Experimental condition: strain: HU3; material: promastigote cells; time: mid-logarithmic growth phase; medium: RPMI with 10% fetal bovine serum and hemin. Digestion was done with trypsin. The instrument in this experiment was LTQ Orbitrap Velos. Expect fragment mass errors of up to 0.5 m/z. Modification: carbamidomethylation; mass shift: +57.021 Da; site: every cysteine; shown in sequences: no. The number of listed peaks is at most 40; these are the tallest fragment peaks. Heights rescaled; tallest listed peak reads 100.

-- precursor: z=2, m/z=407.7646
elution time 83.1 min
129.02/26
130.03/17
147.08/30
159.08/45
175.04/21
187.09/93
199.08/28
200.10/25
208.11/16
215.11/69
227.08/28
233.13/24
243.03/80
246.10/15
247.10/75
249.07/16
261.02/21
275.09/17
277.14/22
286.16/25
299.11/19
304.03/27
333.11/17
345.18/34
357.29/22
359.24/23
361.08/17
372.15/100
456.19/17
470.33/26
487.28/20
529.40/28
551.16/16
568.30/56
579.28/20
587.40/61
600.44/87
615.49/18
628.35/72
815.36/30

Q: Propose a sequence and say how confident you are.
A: SVVAIGLR, probable, 85%

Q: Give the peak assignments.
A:
  159.08 a2
  175.04 y1
  187.09 b2
  286.16 b3
  345.18 y3
  357.29 b4
  470.33 b5
  529.40 y5
  628.35 y6

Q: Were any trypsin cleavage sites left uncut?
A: The peptide contains none.

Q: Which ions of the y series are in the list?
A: y1, y3, y5 and y6.

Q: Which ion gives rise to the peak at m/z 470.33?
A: At m/z 470.33 the ion is b5, which denotes the first 5 residues (SVVAI), charge 1+.

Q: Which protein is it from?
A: Mitochondrial import inner membrane translocase subunit TIM50 (LDBPK_341360, E9BQT7), residues 21 to 28; it is shared, with other genes numbering 1.